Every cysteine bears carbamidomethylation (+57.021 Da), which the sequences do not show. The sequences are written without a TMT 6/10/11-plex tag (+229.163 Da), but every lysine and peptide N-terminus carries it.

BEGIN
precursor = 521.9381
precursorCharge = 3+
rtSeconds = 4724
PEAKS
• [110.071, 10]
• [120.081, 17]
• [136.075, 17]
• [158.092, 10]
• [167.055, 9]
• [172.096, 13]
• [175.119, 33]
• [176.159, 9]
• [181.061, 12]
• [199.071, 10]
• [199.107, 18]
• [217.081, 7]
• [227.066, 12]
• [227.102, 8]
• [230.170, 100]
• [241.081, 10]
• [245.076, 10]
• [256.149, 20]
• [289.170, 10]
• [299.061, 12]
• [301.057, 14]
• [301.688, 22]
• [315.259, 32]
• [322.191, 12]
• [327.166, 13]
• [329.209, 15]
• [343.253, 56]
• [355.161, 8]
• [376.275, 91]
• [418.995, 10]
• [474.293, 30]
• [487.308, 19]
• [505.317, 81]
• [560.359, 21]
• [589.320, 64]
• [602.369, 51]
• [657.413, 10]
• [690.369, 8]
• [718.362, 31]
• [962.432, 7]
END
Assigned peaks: 376.275 is y1; 505.317 is y2; 602.369 is y3; 301.688 is y3 2+; 343.253 is b1; 474.293 is b2; 589.320 is b3; 718.362 is b4; 962.432 is b6; 487.308 is y2-H2O; 315.259 is a1; 690.369 is a4; 199.107 is int(PE-CO); 217.081 is int(N[Deamidated]E-CO); 227.066 is int(N[Deamidated]E-H2O); 227.102 is int(PE); 245.076 is int(N[Deamidated]E); 230.170 is cleaved tag
Possible peptides:
1. IMN[Deamidated]EEDPEK - 99%
Mods: deamidation on N3
Formula: C61[13C]8H112N12[15N]2O24S
Monoisotopic mass: 1562.7904 Da
Precursor mass error: +1.3 ppm
Explained intensity: 69%
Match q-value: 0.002
Protein match: PAT complex subunit CCDC47 (CCDC47, Q96A33)
Position in protein: 444-452
Taxon: Homo sapiens
Precursor neutral mass: 1562.792 Da
Residues whose order the peaks leave open: E5-D6

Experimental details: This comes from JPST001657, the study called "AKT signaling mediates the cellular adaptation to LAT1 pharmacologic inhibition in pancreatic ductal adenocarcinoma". The sample was prepared from Homo sapiens. Sample conditions: strain: MIA PaCa-2; material: cells. The enzyme used for digestion was trypsin. MS used: Q Exactive.